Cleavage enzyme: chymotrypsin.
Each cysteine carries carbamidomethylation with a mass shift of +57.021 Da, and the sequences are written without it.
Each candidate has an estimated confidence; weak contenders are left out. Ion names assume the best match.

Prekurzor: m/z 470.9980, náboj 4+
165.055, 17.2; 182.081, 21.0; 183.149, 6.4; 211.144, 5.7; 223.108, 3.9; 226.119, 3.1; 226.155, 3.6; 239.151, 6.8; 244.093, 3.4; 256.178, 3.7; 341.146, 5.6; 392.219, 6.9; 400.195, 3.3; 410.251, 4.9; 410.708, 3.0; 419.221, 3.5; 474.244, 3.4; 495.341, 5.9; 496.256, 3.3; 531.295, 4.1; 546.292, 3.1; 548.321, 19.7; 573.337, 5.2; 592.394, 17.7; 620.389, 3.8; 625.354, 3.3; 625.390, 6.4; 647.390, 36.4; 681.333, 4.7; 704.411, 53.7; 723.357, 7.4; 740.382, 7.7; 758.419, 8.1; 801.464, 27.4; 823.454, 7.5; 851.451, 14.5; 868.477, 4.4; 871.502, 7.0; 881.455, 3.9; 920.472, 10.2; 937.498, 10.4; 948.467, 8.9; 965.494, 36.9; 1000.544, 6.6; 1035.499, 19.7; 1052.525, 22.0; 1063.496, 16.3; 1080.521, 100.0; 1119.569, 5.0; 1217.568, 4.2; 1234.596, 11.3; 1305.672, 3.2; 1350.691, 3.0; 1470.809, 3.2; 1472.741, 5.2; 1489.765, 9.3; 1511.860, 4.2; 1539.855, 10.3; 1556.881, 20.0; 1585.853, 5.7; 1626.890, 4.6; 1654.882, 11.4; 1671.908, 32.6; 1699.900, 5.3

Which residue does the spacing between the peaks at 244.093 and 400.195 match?
They sit 156.102 apart, and that matches arginine (R) (residue mass 156.101).

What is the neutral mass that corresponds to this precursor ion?
1879.963 Da, which is the difference m/z − 1.00728 multiplied by 4.

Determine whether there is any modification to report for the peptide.
Negative.

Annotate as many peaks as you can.
182.08 y1+ +Y
392.22 y3+ +PL
548.32 y4+ +R
647.39 y5+ +V
704.41 y6+ +G
801.46 y7+ +P
244.09 b2+ +DQ
400.20 b3+ +R
740.38 b6+ +SPR
419.22 b7++ +P
1080.52 b9+ +EN
1234.60 b11+ +PG
1489.77 b13+ +VR
1699.90 b15+ +PL
531.30 y4-NH3+
723.36 b6-NH3+
410.71 b7-NH3++
948.47 b8-H2O+
1063.50 b9-NH3+
1217.57 b11-NH3+
1472.74 b13-NH3+
1052.53 a9+
1671.91 a15+
183.15 int(PL-CO)
211.14 int(PL)
256.18 int(VR)
341.15 int(PEN)
410.25 int(PGVR)
620.39 int(PGVRPL)

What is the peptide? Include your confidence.
DQRSPRPENPGVRPLY (confident, 99%)

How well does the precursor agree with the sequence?
theoretical_mz=470.9986; error=-1.3 ppm.

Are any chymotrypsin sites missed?
1 in total, after L15.

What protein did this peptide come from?
Hydroxyacid-oxoacid transhydrogenase, mitochondrial (hphd-1, Q9U2M4), residues 254 to 269.

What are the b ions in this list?
b2, b3, b6, b7, b9, b11, b13 and b15.